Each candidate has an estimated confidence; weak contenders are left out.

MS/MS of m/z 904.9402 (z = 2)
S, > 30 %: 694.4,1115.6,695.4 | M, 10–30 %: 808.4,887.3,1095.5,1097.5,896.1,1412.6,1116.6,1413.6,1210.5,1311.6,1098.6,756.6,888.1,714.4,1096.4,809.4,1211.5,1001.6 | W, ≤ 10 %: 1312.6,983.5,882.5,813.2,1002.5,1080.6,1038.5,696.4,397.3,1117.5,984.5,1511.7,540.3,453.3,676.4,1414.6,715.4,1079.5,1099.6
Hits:
- IAIVTTDGETNPGSYDR, 0.99
Modified residues: none
Molecular formula: C76H121N21O30
Theoretical neutral mass: 1807.8588 Da
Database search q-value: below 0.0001
Measured neutral mass: 1807.866 Da
Order not fixed by the main ion series: I1-A2, E9-T10, P12-G13, Y15-R17
Peak annotations: 397.3 [b(4)] | 453.3 [y(3)] | 540.3 [y(4)] | 676.4 [y(6)-18] | 694.4 [y(6)] | 695.4 [y(6) M+1] | 714.4 [b(7)] | 715.4 [b(7) M+1] | 756.6 [y(14)(2+)] | 808.4 [y(7)] | 809.4 [y(7) M+1] | 813.2 [y(15)(2+)] | 882.5 [b(9)-18] | 896.1 [prec-18(2+)] | 983.5 [b(10)-18] | 1001.6 [b(10)] | 1002.5 [b(10) M+1] | 1038.5 [y(9)] | 1095.5 [y(10)] | 1096.4 [y(10) M+1] | 1097.5 [b(11)-18] | 1115.6 [b(11)] | 1116.6 [b(11) M+1] | 1210.5 [y(11)] | 1211.5 [y(11) M+1] | 1311.6 [y(12)] | 1312.6 [y(12) M+1] | 1412.6 [y(13)] | 1413.6 [y(13) M+1] | 1511.7 [y(14)]

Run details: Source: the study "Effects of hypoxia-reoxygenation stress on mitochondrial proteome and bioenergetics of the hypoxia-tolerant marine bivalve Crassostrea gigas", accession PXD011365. Sampled organism(s): Magallana gigas. Peptides were produced with trypsin as the protease. Fragment tolerance: 0.5 m/z.